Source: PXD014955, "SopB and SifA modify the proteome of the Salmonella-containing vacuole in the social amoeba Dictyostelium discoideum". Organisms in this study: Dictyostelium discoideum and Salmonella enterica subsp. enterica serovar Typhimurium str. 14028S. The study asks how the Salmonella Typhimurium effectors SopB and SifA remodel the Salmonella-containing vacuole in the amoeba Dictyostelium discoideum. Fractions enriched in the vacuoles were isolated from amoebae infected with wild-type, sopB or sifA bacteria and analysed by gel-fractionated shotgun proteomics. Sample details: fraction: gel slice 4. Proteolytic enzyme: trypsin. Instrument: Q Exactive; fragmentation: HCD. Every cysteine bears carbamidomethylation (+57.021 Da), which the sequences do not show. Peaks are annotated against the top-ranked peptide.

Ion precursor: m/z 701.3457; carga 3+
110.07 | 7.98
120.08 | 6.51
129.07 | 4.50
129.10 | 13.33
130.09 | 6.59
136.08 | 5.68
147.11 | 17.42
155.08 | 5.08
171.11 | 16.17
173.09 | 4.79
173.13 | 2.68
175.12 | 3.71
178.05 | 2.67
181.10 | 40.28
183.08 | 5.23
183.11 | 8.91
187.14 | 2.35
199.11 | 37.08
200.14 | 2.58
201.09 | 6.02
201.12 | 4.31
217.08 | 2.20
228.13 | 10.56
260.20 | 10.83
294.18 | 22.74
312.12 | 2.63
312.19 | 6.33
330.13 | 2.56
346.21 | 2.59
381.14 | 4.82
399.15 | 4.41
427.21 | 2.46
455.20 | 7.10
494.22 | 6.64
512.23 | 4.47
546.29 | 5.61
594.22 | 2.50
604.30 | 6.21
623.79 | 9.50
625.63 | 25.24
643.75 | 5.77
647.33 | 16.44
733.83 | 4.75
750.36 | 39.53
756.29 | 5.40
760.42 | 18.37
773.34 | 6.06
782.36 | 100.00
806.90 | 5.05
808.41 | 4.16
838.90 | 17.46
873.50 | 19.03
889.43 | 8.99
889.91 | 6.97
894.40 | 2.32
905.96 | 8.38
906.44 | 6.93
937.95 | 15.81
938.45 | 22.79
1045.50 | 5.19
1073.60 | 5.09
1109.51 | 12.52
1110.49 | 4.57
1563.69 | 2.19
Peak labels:
| m/z | ion |
|---|---|
| 147.11 | y1 |
| 260.20 | y2 |
| 1109.51 | y10 |
| 623.79 | y11^2 |
| 733.83 | y13^2 |
| 1563.69 | y14 |
| 782.36 | y14^2 |
| 838.90 | y15^2 |
| 937.95 | y17^2 |
| 625.63 | y17^3 |
| 129.07 | b2 |
| 228.13 | b3 |
| 129.10 | y1-H2O |
| 130.09 | y1-NH3 |
| 750.36 | y14-CH4SO^2 |
| 806.90 | y15-CH4SO^2 |
| 200.14 | a3 |
| 294.18 | int. PTI-H2O |
| 312.19 | int. PTI |
| 455.20 | int. PGYH |
| 110.07 | immonium H |
| 136.08 | immonium Y |
Peptide call: AGVPTIPGYHGEDQSM[Oxidation]SVLK [99%]
Theoretical neutral mass: 2101.0150 Da; Error: +0.1 ppm; Share of listed intensity explained: 51%; Bond coverage: 9 of 19; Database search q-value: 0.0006; From protein: Methylcrotonoyl-CoA carboxylase subunit alpha, mitochondrial (mccA, Q54KE6); Taxon: Dictyostelium discoideum; Order not shown by the fragments: A1-G2, P4-T5, G8-Y9, G11-V18
Probable co-eluting peptide: EAESLLITAEAQK (2+, m/z 701.87): b2 201.09, b3 330.13, y3 346.21, y5 546.29, y6 647.33, y7 760.42, y8 873.50